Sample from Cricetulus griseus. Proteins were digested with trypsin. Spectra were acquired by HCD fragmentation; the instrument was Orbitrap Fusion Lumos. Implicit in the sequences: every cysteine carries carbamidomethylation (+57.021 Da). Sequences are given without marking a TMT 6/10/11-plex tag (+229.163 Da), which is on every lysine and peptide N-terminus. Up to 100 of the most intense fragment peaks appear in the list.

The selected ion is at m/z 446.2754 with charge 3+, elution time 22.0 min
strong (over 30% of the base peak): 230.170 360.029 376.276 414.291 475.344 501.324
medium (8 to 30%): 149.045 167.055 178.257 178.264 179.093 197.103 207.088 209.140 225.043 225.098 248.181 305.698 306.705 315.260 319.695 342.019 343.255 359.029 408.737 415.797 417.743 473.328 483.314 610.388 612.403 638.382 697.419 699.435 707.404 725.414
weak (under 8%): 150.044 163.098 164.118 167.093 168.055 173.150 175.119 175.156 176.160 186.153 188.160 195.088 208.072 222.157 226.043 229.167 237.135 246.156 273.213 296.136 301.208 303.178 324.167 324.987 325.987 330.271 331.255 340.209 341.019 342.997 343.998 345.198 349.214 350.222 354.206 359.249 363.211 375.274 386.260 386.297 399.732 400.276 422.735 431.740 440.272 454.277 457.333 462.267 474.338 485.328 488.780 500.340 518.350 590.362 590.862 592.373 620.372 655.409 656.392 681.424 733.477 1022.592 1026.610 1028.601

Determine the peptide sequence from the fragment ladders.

The neutral mass calculated from the precursor m/z 446.2754 and charge 3+ is 1335.804 Da.

Series: y; read from: C-terminus; start: water plus a proton (19.018):
y1 376.276: +357.258 = K(+229.16)
y2 475.344: +99.068 = V
y3 612.403: +137.059 = H
y4 699.435: +87.032 = S
MH+ exceeds the last y ion by 637.38, corresponding to a gap, left open

The b ions, taken from the N-terminus, build up from a proton (1.007):
b1 343.255: +342.248 = L/I with the terminal +229.16
b2 414.291: +71.036 = A
b3 501.324: +87.033 = S
b4 638.382: +137.058 = H
b5 725.414: +87.032 = S
Between the last b ion and the whole peptide (MH+ - H2O): 593.39 = a gap, left open

The matched peptide is IASHSHVK, calculated mass 1335.803 Da. The masses do not tell L from I, so that choice is not read from the ladders.

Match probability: 0.99
Ion assignments: 197.10 int SH-CO; 207.09 int SH-H2O; 209.14 int HV-CO; 225.10 int SH; 230.17 tag ion; 237.14 int HV; 296.14 int ASH; 306.71 y3++; 315.26 a1+; 319.70 b4++; 324.17 int SHV; 343.26 b1+; 350.22 y4++; 354.21 b5-H2O++; 359.25 y1-NH3+; 363.21 b5++; 376.28 y1+; 386.30 a2+; 414.29 b2+; 422.74 b6-H2O++; 431.74 b6++; 440.27 p-H2O+++; 457.33 y2-H2O+; 462.27 y6++; 473.33 a3+; 475.34 y2+; 483.31 b3-H2O+; 488.78 y7-H2O++; 501.32 b3+; 610.39 a4+; 612.40 y3+; 620.37 b4-H2O+; 638.38 b4+; 681.42 y4-H2O+; 697.42 a5+; 699.44 y4+; 707.40 b5-H2O+; 725.41 b5+